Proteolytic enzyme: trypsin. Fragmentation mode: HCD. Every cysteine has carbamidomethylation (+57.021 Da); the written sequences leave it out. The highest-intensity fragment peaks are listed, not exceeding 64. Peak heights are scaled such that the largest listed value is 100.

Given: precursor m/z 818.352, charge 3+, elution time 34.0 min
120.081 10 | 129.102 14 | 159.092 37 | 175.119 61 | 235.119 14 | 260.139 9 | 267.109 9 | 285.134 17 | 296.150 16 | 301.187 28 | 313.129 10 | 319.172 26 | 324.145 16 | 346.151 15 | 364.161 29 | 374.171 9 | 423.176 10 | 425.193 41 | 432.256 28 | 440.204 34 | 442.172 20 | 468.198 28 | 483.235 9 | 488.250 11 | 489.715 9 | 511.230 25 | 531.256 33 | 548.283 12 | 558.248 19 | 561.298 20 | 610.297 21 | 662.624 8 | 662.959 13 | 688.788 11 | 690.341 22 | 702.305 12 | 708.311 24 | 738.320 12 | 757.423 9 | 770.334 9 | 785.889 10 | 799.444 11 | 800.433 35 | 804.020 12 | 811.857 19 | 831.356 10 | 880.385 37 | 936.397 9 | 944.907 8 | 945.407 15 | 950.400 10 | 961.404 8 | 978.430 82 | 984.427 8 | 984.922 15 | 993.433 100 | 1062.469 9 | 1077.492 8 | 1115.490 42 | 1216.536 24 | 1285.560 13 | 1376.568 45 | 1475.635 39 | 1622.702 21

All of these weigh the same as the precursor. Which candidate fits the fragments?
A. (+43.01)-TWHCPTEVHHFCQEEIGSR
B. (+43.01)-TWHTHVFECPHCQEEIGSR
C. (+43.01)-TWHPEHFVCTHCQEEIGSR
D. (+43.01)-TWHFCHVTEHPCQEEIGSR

Candidate C: (+43.01)-TWHPEHFVCTHCQEEIGSR.

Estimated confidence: 0.99
Fragment assignments:
993.433,y16 2+
978.430,b7
175.119,y1
1376.568,y11
1115.490,y9
1475.635,b11
159.092,imm. W
880.385,y14 2+
440.204,a3
364.161,internal HPE
468.198,b3
432.256,y4
319.172,y3
511.230,internal PEHF
1216.536,y10
708.311,y17 3+
690.341,y6
1622.702,y13
610.297,internal PEHFV
561.298,y5
811.857,y13 2+
558.248,y9 2+
285.134,internal HF
324.145,internal WH
296.150,internal WH-CO
984.922,y16-NH3 2+
945.407,y15 2+ 13C
346.151,internal HPE-H2O
235.119,internal HP
662.959,y16 3+ 13C
738.320,b11 2+
688.788,y11 2+
831.356,b6
313.129,b2-H2O
120.081,imm. F
936.397,y15-NH3 2+
770.334,y18 3+
267.109,internal EH
489.715,b7 2+
944.907,y15 2+
662.624,y16 3+
984.427,y16-H2O 2+
1077.492,b8
961.404,y8-NH3